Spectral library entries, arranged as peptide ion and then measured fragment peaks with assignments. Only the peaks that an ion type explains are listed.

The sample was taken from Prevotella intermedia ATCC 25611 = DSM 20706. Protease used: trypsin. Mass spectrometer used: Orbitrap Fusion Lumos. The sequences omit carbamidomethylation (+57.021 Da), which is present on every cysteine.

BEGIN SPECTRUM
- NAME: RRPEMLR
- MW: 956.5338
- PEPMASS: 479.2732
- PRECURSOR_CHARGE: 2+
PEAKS
MZ: 86.096; relInt: 4; assignment: imm. L/I
MZ: 112.086; relInt: 3; assignment: imm. R-NH3
MZ: 157.108; relInt: 9; assignment: y1-H2O
MZ: 158.092; relInt: 2; assignment: y1-NH3
MZ: 175.118; relInt: 16; assignment: y1
MZ: 254.161; relInt: 2; assignment: internal RP
MZ: 270.155; relInt: 1; assignment: b4++
MZ: 296.182; relInt: 3; assignment: b2-NH3
MZ: 313.209; relInt: 3; assignment: b2
MZ: 392.712; relInt: 1; assignment: y6-NH3++
MZ: 401.223; relInt: 20; assignment: y6++
MZ: 419.243; relInt: 6; assignment: y3
MZ: 470.268; relInt: 12; assignment: precursor-H2O++
MZ: 470.761; relInt: 100; assignment: precursor-NH3++
MZ: 522.277; relInt: 2; assignment: b4-NH3
MZ: 539.304; relInt: 3; assignment: b4
MZ: 645.338; relInt: 16; assignment: y5
MZ: 653.315; relInt: 2; assignment: b5-NH3
MZ: 755.434; relInt: 3; assignment: a6
MZ: 766.403; relInt: 3; assignment: b6-NH3
MZ: 783.429; relInt: 5; assignment: b6
MZ: 801.440; relInt: 7; assignment: y6
END SPECTRUM
Estimated probability: 98%

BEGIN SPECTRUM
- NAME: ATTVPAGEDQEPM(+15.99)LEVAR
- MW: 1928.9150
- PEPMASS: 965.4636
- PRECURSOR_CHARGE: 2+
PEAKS
MZ: 175.119; relInt: 9; assignment: y1
MZ: 226.117; relInt: 5; assignment: internal PAG
MZ: 246.155; relInt: 9; assignment: y2
MZ: 256.129; relInt: 100; assignment: b3-H2O
MZ: 274.139; relInt: 22; assignment: b3
MZ: 355.161; relInt: 10; assignment: internal QEP
MZ: 355.198; relInt: 38; assignment: b4-H2O
MZ: 470.188; relInt: 23; assignment: internal DQEP
MZ: 747.364; relInt: 19; assignment: y14-CH4SO++
MZ: 747.867; relInt: 25; assignment: y14-CH4SO++ 13C
MZ: 767.439; relInt: 33; assignment: y7-CH4SO
MZ: 779.364; relInt: 33; assignment: y14++
MZ: 779.865; relInt: 44; assignment: y14++ 13C
MZ: 831.439; relInt: 36; assignment: y7
MZ: 960.482; relInt: 8; assignment: y8
MZ: 961.484; relInt: 9; assignment: y8 13C
MZ: 1024.538; relInt: 12; assignment: y9-CH4SO
MZ: 1088.539; relInt: 11; assignment: y9
MZ: 1089.543; relInt: 12; assignment: y9 13C
MZ: 1139.569; relInt: 12; assignment: y10-CH4SO
MZ: 1203.565; relInt: 7; assignment: y10
MZ: 1389.621; relInt: 14; assignment: y12
MZ: 1396.668; relInt: 9; assignment: y13-CH4SO
MZ: 1397.675; relInt: 10; assignment: y13-CH4SO 13C
MZ: 1493.721; relInt: 98; assignment: y14-CH4SO
MZ: 1557.716; relInt: 61; assignment: y14
MZ: 1558.720; relInt: 78; assignment: y14 13C
END SPECTRUM
Estimated probability: 99%

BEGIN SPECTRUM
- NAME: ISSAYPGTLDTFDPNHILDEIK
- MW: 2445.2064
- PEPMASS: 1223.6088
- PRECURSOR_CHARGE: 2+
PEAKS
MZ: 136.075; relInt: 16; assignment: imm. Y
MZ: 147.113; relInt: 4; assignment: y1
MZ: 201.123; relInt: 7; assignment: b2
MZ: 228.098; relInt: 11; assignment: internal SSA-H2O
MZ: 238.118; relInt: 5; assignment: internal PGT-H2O
MZ: 246.109; relInt: 13; assignment: internal SSA
MZ: 256.129; relInt: 9; assignment: internal PGT
MZ: 260.197; relInt: 8; assignment: y2
MZ: 270.145; relInt: 17; assignment: b3-H2O
MZ: 288.155; relInt: 6; assignment: b3
MZ: 322.140; relInt: 5; assignment: internal SAY
MZ: 331.198; relInt: 6; assignment: a4
MZ: 341.182; relInt: 29; assignment: b4-H2O
MZ: 359.192; relInt: 13; assignment: b4
MZ: 369.213; relInt: 5; assignment: internal PGTL
MZ: 371.229; relInt: 7; assignment: y3-H2O
MZ: 389.240; relInt: 4; assignment: y3
MZ: 409.172; relInt: 24; assignment: internal SSAY
MZ: 462.246; relInt: 5; assignment: internal PNHI
MZ: 477.235; relInt: 7; assignment: internal LDTF
MZ: 484.240; relInt: 23; assignment: internal PGTLD
MZ: 494.261; relInt: 16; assignment: a5
MZ: 504.266; relInt: 9; assignment: y4
MZ: 522.256; relInt: 6; assignment: b5
MZ: 617.351; relInt: 19; assignment: y5
MZ: 690.357; relInt: 10; assignment: internal PNHILD
MZ: 730.435; relInt: 9; assignment: y6
MZ: 867.494; relInt: 11; assignment: y7
MZ: 953.982; relInt: 7; assignment: y17-H2O++
MZ: 962.985; relInt: 36; assignment: y17++
MZ: 1044.518; relInt: 7; assignment: y18++
MZ: 1061.568; relInt: 7; assignment: y9-NH3
MZ: 1078.589; relInt: 100; assignment: y9
MZ: 1193.616; relInt: 15; assignment: y10
MZ: 1340.682; relInt: 10; assignment: y11
MZ: 1441.729; relInt: 15; assignment: y12
MZ: 1556.758; relInt: 11; assignment: y13
MZ: 1557.756; relInt: 13; assignment: y13 13C
MZ: 1669.840; relInt: 8; assignment: y14
MZ: 1827.910; relInt: 6; assignment: y16
MZ: 1906.953; relInt: 8; assignment: y17-H2O
MZ: 1924.961; relInt: 42; assignment: y17
END SPECTRUM
Estimated probability: 99%

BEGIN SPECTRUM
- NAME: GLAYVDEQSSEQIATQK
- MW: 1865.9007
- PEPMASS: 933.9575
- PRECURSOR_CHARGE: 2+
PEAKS
MZ: 136.075; relInt: 40; assignment: imm. Y
MZ: 143.117; relInt: 29; assignment: a2
MZ: 147.113; relInt: 11; assignment: y1
MZ: 171.112; relInt: 67; assignment: b2
MZ: 207.112; relInt: 25; assignment: internal AY-CO
MZ: 230.114; relInt: 7; assignment: internal TQ
MZ: 235.107; relInt: 24; assignment: internal AY
MZ: 235.144; relInt: 22; assignment: internal YV-CO
MZ: 242.150; relInt: 100; assignment: b3
MZ: 245.077; relInt: 6; assignment: internal DE
MZ: 258.144; relInt: 17; assignment: y2-NH3
MZ: 263.139; relInt: 6; assignment: internal YV
MZ: 275.172; relInt: 14; assignment: y2
MZ: 334.176; relInt: 9; assignment: internal AYV
MZ: 345.141; relInt: 6; assignment: internal EQS
MZ: 373.136; relInt: 8; assignment: internal DEQ
MZ: 376.219; relInt: 48; assignment: y3
MZ: 378.167; relInt: 7; assignment: internal YVD
MZ: 405.213; relInt: 35; assignment: b4
MZ: 429.246; relInt: 15; assignment: y4-H2O
MZ: 447.256; relInt: 68; assignment: y4
MZ: 476.286; relInt: 10; assignment: a5
MZ: 504.280; relInt: 10; assignment: b5
MZ: 507.207; relInt: 9; assignment: internal YVDE
MZ: 542.327; relInt: 7; assignment: y5-H2O
MZ: 560.340; relInt: 33; assignment: y5
MZ: 616.291; relInt: 6; assignment: y11-NH3++
MZ: 688.397; relInt: 17; assignment: y6
MZ: 817.440; relInt: 15; assignment: y7
MZ: 904.473; relInt: 29; assignment: y8
MZ: 991.506; relInt: 67; assignment: y9
MZ: 1102.535; relInt: 22; assignment: y10-NH3
MZ: 1119.560; relInt: 23; assignment: y10
MZ: 1120.566; relInt: 24; assignment: y10 13C
MZ: 1248.604; relInt: 30; assignment: y11
MZ: 1345.615; relInt: 7; assignment: y12-H2O
MZ: 1346.608; relInt: 16; assignment: y12-NH3
MZ: 1363.629; relInt: 78; assignment: y12
MZ: 1462.699; relInt: 39; assignment: y13
END SPECTRUM
Estimated probability: 99%

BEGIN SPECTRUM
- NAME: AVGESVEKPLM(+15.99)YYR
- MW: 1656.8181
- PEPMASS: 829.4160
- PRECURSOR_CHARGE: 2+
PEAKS
MZ: 143.118; relInt: 54; assignment: a2
MZ: 171.112; relInt: 26; assignment: b2
MZ: 175.119; relInt: 8; assignment: y1
MZ: 228.134; relInt: 28; assignment: b3
MZ: 256.092; relInt: 9; assignment: internal GES-H2O
MZ: 274.103; relInt: 20; assignment: internal GES
MZ: 373.172; relInt: 9; assignment: internal VGES
MZ: 444.210; relInt: 11; assignment: b5
MZ: 501.247; relInt: 10; assignment: y3
MZ: 515.282; relInt: 13; assignment: a6
MZ: 525.266; relInt: 8; assignment: b6-H2O
MZ: 543.279; relInt: 7; assignment: b6
MZ: 584.281; relInt: 13; assignment: y4-CH4SO
MZ: 619.334; relInt: 20; assignment: y10-CH4SO++
MZ: 651.332; relInt: 17; assignment: y10++
MZ: 712.365; relInt: 32; assignment: y12-CH4SO++
MZ: 744.365; relInt: 30; assignment: y12++
MZ: 794.419; relInt: 90; assignment: y6-CH4SO
MZ: 797.417; relInt: 88; assignment: precursor-CH4SO++
MZ: 820.907; relInt: 8; assignment: precursor-NH3++
MZ: 858.417; relInt: 100; assignment: y6
MZ: 922.511; relInt: 33; assignment: y7-CH4SO
MZ: 986.510; relInt: 31; assignment: y7
MZ: 1051.555; relInt: 52; assignment: y8-CH4SO
MZ: 1115.554; relInt: 55; assignment: y8
MZ: 1214.619; relInt: 14; assignment: y9
MZ: 1237.651; relInt: 22; assignment: y10-CH4SO
MZ: 1301.652; relInt: 26; assignment: y10
MZ: 1423.717; relInt: 24; assignment: y12-CH4SO
MZ: 1487.716; relInt: 15; assignment: y12
END SPECTRUM
Estimated probability: 99%